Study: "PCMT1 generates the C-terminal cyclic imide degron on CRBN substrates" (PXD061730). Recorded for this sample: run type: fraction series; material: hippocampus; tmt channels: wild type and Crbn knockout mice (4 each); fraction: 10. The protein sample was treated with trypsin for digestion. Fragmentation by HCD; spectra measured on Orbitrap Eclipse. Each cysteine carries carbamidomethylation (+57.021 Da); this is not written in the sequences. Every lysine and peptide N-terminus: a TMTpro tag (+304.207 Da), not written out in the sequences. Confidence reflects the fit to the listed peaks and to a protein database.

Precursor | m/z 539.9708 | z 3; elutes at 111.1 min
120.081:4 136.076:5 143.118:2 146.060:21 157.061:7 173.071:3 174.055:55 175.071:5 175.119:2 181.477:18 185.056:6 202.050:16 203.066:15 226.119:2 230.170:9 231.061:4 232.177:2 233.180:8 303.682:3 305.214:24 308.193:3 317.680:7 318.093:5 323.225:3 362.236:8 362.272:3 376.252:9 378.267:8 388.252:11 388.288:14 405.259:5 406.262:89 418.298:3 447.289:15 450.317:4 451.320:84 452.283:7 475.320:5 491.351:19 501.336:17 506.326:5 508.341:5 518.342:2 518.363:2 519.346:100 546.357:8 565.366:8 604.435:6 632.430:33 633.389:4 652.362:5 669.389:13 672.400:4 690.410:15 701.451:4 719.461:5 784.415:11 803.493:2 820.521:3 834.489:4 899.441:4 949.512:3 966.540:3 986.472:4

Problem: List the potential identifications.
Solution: TILSDDW(diox)K, probability 0.90

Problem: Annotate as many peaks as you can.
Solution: y1+ at 451.320, y2+ at 669.389, y3+ at 784.415, y4+ at 899.441, y5+ at 986.472, b1+ at 406.262, b2+ at 519.346, b3+ at 632.430, b4+ at 719.461, b5+ at 834.489, b6+ at 949.512, y2-NH3+ at 652.362, b2-H2O+ at 501.336, b4-H2O+ at 701.451, a1+ at 378.267, a2+ at 491.351, a3+ at 604.435, int(SD-CO) at 175.071, int(SD-H2O) at 185.056, int(SD) at 203.066, int(DD) at 231.061, int(SDD) at 318.093, cleaved tag at 305.214

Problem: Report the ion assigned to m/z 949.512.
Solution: The ion observed at m/z 949.512 is b6+. It represents the first 6 residues (TILSDD), charge 1+.

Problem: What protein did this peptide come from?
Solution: Contactin-1 (CNTN1, Q12860, Homo sapiens), residues 643 to 650; number of other genes with the same peptide: 1.

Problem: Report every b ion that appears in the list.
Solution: b1, b2, b3, b4, b5 and b6.